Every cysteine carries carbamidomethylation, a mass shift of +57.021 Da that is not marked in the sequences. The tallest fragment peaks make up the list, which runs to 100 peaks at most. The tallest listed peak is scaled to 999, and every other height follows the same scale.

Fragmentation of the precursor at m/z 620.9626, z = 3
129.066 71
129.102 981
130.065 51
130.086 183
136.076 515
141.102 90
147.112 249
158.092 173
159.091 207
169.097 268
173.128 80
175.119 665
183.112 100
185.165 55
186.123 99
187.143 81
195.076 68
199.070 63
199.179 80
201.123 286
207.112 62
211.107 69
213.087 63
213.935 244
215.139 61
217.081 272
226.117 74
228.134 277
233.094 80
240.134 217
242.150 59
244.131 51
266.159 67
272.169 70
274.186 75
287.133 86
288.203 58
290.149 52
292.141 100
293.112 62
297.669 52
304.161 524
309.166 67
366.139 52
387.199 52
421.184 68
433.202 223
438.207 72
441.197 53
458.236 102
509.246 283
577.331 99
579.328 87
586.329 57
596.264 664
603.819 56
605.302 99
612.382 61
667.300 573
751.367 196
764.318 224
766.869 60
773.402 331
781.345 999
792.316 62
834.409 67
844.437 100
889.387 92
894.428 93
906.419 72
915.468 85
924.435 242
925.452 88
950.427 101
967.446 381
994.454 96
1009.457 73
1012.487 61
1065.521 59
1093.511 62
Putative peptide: (carb)-KHEAIETDINAYEER (45%); or K(carb)HEAIETDINAYEER (45%)
Same sequence; the site is what is uncertain.
Protein's organism: Dreissena polymorpha
Annotated peaks under the best match: {"136.076": "Imm-Y", "158.092": "y1-NH3", "175.119": "y1", "199.070": "int(TD-H2O)", "217.081": "int(TD)", "228.134": "int(IN)", "287.133": "y2-NH3", "292.141": "b2-NH3", "293.112": "int(YE)", "304.161": "y2", "309.166": "b2", "421.184": "b3-NH3", "433.202": "y3", "438.207": "b3", "509.246": "b4", "596.264": "y4", "605.302": "b5-NH3", "667.300": "y5", "751.367": "b6", "764.318": "y6-NH3", "781.345": "y6", "834.409": "b7-H2O", "894.428": "y7", "950.427": "b8-NH3", "967.446": "b8", "1009.457": "y8"}

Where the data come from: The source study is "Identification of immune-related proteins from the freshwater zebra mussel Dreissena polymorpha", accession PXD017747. The sample is from Dreissena polymorpha. The proteins had been digested by trypsin. Data were collected on Q Exactive HF.